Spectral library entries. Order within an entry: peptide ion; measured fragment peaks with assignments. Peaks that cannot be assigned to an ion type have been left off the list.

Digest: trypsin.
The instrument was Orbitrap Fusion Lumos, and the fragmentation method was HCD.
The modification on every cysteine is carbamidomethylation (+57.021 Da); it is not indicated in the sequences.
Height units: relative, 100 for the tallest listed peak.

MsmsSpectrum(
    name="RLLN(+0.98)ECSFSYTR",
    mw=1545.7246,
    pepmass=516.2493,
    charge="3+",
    mass_to_charge=np.array([133.0422, 136.0750, 175.1178, 383.2747, 439.2281, 498.3015, 526.2598, 627.3437, 673.3280, 760.3584, 787.3716, 856.3924, 874.4033]),
    RelativeIntensity=np.array([19, 23, 15, 17, 29, 57, 100, 43, 46, 43, 20, 18, 16]),
    ann=["imm C(cam)", "imm Y", "y1+", "b3+", "y3+", "b4+", "y4+", "b5+", "y5+", "y6+", "b6+", "b7-H2O+", "b7+"]
)
Confidence in the match: 99%